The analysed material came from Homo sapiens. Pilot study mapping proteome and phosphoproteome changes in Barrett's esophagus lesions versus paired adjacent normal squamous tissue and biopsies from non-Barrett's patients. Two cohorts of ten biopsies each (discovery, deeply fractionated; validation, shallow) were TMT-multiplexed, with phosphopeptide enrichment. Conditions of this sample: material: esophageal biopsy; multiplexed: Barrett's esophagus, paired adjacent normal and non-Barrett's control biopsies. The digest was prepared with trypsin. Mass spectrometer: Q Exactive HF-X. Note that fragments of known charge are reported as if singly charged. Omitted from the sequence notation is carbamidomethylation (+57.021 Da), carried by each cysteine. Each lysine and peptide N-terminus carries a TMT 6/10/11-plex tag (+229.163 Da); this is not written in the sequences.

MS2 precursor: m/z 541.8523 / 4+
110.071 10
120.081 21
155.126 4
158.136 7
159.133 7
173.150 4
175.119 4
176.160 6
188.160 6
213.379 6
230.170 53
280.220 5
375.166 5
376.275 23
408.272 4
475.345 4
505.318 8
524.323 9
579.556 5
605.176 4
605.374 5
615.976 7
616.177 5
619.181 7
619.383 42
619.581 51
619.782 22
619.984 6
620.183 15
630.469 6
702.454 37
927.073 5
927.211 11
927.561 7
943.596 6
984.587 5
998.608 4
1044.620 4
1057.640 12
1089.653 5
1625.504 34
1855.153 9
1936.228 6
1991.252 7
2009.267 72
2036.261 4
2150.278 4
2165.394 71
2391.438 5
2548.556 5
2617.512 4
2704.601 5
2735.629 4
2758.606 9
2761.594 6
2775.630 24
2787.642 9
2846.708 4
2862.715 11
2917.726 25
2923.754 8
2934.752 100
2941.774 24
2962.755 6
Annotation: y1 +K 376.275, y2 +V 475.345, imm. F 120.081, whole tag 230.170
Suggested sequence: LKFLEENKVK 0.60
Observed mass: 2163.380 Da